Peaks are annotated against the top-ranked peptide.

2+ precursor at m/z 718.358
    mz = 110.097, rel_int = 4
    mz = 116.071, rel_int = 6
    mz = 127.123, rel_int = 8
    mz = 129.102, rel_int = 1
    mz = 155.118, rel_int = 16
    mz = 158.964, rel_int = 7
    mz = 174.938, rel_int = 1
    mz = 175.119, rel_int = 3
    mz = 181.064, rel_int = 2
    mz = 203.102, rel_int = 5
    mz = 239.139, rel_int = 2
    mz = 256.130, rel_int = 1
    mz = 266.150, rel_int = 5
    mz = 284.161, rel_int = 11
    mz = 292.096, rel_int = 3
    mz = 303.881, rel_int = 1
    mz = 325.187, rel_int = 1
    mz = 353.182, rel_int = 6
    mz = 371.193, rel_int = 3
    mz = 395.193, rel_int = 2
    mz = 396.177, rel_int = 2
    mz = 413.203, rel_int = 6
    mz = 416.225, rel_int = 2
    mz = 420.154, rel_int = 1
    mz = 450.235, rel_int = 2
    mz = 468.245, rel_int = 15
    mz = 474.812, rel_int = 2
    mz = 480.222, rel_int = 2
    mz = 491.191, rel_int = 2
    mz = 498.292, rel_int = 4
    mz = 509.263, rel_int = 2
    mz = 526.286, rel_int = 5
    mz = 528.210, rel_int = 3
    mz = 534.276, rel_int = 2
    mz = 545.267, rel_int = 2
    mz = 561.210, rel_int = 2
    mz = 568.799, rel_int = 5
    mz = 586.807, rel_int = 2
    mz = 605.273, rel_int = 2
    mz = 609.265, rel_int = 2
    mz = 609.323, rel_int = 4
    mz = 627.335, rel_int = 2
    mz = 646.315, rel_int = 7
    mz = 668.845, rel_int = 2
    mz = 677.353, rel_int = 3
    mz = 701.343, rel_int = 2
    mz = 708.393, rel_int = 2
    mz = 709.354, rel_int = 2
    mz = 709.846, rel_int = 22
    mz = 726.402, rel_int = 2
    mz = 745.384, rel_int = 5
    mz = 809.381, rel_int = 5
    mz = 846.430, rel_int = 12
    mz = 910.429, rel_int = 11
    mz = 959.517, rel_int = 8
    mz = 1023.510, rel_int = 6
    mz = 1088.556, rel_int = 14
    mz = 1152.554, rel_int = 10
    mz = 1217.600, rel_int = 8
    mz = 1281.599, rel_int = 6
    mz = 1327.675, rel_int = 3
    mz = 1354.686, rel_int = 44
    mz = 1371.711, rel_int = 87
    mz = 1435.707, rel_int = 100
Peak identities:
175.119  y(1)+
480.222  y(4)+
609.265  y(5)+
809.381  y(7)+
910.429  y(8)+
1023.510  y(9)+
1152.554  y(10)+
1281.599  y(11)+
155.118  b(1)+
284.161  b(2)+
413.203  b(3)+
526.286  b(4)+
627.335  b(5)+
726.402  b(6)+
416.225  y(4)-CH4SO+
545.267  y(5)-CH4SO+
646.315  y(6)-CH4SO+
745.384  y(7)-CH4SO+
846.430  y(8)-CH4SO+
959.517  y(9)-CH4SO+
1088.556  y(10)-CH4SO+
1217.600  y(11)-CH4SO+
266.150  b(2)-H2O+
395.193  b(3)-H2O+
396.177  b(3)-NH3+
509.263  b(4)-NH3+
609.323  b(5)-H2O+
708.393  b(6)-H2O+
127.123  a(1)+
498.292  a(4)+
709.354  p-H2O++
709.846  p-NH3++
1435.707  p+
Sequences that fit:
#1 (+26)-KEELTVTETGM(ox)R (confidence 0.90)
Modifications: an acetaldehyde adduct on the N-terminus and oxidation on M11
Bonds covered: 9 of 11
Protein: Uncharacterized protein (NVIE_020970, A0A060HLJ3)
Order not fixed by the main ion series: T9-M11

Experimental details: The specimen is from Nitrososphaera viennensis EN76. The sample: strain: EN76; material: membrane fraction; medium: freshwater medium with ammonium chloride and pyruvate; setting: continuous bioreactor culture; extract: n-dodecyl-beta-D-maltoside solubilised membrane proteins, gel bands. The sample was digested using trypsin. Instrument = Q Exactive HF. Where isotope peaks gave a fragment's charge, it was converted to its singly charged m/z.